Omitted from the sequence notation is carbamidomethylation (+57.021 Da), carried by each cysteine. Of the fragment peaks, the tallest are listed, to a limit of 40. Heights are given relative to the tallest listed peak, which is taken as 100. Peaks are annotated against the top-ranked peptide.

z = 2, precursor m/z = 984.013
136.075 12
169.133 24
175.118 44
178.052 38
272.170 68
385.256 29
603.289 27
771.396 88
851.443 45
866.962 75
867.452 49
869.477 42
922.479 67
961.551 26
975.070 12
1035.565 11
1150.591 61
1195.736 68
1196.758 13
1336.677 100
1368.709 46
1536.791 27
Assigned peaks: 175.118 [y(1) +R], 385.256 [y(3) +PL], 851.443 [y(8)], 922.479 [y(9) +A], 1035.565 [y(10) +I], 1150.591 [y(11) +D], 1336.677 [y(12) +W], 1536.791 [y(14) +SL], 866.962 [y(16)²⁺ +PV], 136.075 [immonium Y]
Putative peptide: AYPVSLWDIAGQSGHPLR
Confidence in the match: 99%
Mods: none | Molecular formula: C90H135N25O25 | Explained intensity: 48% | Bonds covered: 9 of 17 | From protein: AAA+ ATPase domain-containing protein (PP_1372, Q88N44) | Species: Pseudomonas putida | Neutral mass: 1966.011 Da | Order taken from the database: A1-Y2, P3-V4, S5-L6, G11-H15, P16-L17

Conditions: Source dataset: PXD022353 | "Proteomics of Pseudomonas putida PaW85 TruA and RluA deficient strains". Organism(s): Pseudomonas putida KT2440. The sample: strain: PaW85 (KT2440 isogenic); material: whole cells; genotype: truA deletion; medium: M9 glucose + casamino acids; time: mid-log phase. Proteins were digested with trypsin. Analysis was carried out on LTQ Orbitrap XL.